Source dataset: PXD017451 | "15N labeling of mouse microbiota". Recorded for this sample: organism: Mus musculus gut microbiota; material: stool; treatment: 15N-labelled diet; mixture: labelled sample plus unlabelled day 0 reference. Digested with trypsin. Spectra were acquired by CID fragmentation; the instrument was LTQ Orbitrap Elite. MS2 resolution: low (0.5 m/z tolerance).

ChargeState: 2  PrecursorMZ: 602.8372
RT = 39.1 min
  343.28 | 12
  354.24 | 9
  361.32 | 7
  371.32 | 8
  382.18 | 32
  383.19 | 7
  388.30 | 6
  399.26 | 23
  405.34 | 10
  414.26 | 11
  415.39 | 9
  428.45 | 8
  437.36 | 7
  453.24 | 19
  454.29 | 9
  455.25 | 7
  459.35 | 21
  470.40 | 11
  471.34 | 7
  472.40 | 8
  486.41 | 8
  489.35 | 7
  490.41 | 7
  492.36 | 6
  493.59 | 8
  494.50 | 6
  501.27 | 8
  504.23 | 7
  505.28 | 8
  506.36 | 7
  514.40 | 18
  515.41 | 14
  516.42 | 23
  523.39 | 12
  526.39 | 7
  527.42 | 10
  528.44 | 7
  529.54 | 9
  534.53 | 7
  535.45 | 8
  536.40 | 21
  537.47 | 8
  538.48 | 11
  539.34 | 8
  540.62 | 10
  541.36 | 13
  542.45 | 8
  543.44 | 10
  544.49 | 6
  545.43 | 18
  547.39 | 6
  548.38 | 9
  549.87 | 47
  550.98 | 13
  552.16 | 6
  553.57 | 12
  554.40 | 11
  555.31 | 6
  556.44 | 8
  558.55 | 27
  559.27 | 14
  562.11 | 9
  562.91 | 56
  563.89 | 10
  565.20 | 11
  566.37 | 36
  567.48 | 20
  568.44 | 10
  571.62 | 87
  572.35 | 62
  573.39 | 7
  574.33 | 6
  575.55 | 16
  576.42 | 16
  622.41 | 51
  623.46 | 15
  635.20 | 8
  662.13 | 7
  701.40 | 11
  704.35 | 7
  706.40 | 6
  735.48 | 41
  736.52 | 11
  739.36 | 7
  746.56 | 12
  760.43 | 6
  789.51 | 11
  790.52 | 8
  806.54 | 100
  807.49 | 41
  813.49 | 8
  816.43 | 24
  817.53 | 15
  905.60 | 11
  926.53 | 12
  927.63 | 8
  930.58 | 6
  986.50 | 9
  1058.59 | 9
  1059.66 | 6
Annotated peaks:
388.30,y3
459.35,y4
622.41,y5
735.48,y6
806.54,y7
905.60,y8
399.26,b5
930.58,b10
1058.59,b11
382.18,b5-NH3
566.37,b7-NH3
453.24,b6-NH3 or y8++
789.51,y7-NH3 or a9
383.19,b5-NH3 13C
623.46,y5 13C
736.52,y6 13C
807.49,y7 13C
Top hit: GAGNVAIYAIQK
Confidence: very high, 99%
Chemical formula: C54H89N15O16; Error: -1.1 ppm; Share of listed intensity explained: 30%; Measured neutral mass: 1203.660 Da; Peptide ends: one end was not made by the enzyme; Order not fixed by the main ion series: G1-N4